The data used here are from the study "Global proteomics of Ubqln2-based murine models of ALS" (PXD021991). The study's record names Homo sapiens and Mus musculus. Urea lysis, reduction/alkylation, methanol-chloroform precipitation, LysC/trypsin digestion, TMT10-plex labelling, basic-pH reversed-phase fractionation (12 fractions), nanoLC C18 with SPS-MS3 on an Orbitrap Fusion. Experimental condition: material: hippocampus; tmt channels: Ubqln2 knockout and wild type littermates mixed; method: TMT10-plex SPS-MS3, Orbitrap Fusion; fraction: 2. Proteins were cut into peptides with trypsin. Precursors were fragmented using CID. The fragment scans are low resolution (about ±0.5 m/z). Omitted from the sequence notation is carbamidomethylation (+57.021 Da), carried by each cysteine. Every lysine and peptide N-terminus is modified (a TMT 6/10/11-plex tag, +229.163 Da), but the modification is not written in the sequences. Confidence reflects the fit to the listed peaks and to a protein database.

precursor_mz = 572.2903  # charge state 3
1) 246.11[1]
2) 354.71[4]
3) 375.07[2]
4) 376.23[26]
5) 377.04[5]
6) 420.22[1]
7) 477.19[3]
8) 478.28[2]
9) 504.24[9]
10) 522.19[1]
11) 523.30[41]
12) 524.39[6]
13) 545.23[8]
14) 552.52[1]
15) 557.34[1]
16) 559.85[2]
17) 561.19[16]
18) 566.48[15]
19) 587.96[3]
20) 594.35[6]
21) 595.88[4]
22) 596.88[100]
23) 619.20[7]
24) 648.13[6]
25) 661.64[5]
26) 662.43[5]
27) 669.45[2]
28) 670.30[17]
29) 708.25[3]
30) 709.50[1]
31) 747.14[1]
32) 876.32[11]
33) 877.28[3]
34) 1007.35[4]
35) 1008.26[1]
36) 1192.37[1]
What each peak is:
ion	m/z
y4++	354.71
y1+	376.23
y1+ isotope	377.04
b6++	504.24
y2+	523.30
y2+ isotope	524.39
b7++	561.19
precursor-H2O+++	566.48
y3+	594.35
b8++	596.88
b9++	670.30
y4+	708.25
b5+	876.32
b5+ isotope	877.28
b6+	1007.35
b6+ isotope	1008.26
b8+	1192.37
Suggested sequence: CLDEEMNAFK (confidence 0.99)
Modifications: only the fixed ones | Elemental formula: C68[13C]8H121N15[15N]2O23S2 | Theoretical neutral mass: 1713.8472 Da | Precursor error: +1.1 ppm | Intensity explained: 83% | Bonds covered: 5 of 9 | Protein: Septin-6 (Septin6, Q9R1T4) | Residues: 388-397 | Taxon: Mus musculus | Observed mass: 1713.849 Da